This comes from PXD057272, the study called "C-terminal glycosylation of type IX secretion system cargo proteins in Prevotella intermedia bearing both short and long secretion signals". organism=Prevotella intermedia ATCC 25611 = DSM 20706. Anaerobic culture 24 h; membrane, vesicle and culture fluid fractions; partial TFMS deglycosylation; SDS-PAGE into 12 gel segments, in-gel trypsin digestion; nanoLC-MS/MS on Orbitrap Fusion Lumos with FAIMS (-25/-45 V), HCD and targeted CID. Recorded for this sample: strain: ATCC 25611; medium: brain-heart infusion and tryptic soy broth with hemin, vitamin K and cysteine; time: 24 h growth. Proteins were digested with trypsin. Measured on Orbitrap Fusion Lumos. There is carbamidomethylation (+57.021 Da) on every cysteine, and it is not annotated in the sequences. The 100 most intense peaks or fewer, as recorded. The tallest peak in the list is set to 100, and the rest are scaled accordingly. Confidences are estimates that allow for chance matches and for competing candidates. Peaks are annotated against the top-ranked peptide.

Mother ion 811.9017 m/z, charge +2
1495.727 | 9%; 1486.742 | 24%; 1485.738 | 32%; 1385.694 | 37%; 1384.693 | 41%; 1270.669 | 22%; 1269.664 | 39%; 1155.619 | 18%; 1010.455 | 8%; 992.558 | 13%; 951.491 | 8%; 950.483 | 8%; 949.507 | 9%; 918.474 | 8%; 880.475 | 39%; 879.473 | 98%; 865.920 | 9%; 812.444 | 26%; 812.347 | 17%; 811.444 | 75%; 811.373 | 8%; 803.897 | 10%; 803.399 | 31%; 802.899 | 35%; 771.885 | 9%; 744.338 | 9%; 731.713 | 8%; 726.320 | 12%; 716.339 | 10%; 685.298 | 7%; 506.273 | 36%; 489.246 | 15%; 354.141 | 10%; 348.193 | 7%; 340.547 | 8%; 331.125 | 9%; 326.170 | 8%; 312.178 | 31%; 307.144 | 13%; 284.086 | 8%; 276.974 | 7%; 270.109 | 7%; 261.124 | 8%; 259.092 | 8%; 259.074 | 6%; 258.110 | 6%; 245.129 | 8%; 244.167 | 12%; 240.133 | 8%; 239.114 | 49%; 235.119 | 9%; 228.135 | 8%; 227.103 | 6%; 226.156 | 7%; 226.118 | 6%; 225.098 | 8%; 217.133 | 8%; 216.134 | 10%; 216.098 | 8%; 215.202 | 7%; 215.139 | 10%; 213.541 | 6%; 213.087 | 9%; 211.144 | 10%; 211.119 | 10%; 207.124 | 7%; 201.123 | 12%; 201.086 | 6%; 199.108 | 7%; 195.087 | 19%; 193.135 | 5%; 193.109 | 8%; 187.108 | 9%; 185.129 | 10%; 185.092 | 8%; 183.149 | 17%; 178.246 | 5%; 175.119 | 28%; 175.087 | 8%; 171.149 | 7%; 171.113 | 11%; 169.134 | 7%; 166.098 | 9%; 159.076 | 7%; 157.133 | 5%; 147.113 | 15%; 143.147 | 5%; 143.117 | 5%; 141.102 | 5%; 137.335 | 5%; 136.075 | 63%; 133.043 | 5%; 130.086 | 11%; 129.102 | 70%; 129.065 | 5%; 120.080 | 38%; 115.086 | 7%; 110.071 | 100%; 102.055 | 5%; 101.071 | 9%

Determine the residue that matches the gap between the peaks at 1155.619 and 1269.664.
They sit 114.045 apart, and that matches asparagine (N) (residue mass 114.043).

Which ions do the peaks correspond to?
175.119: y1 +R; 506.273: y4 +PSF; 879.473: y7 +PYI; 992.558: y8 +L; 1155.619: y9 +Y; 1269.664: y10 +N; 1384.693: y11 +N(deam); 1485.738: y12 +T; 239.114: b2 +HT; 354.141: b3 +N(deam); 744.338: b6 +NYL; 489.246: y4-NH3; 726.320: b6-H2O; 716.339: b12-NH3^2; 211.119: a2; 802.899: p-H2O^2; 183.149: int. LP-CO; 185.092: int. PS; 211.144: int. LP; 261.124: int. PY; 331.125: int. TN(deam)N; 110.071: immonium H; 120.080: immonium F; 136.075: immonium Y; 803.399: p-H2O^2 13C; 803.897: p-H2O^2 13C2; 880.475: y7 13C; 1270.669: y10 13C; 1385.694: y11 13C; 1486.742: y12 13C

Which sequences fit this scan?
HTN(deam)NYLPYIPSFR (prob. 98%)

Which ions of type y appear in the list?
y1, y4, y7, y8, y9, y10, y11 and y12.

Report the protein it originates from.
TonB-dependent receptor (CTM50_08075, A0A2D3NC41), residues 591 to 603; it is shared, with other genes numbering 12.

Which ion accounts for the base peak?
The peak at m/z 110.071 comes from immonium H, that is, the immonium ion of histidine.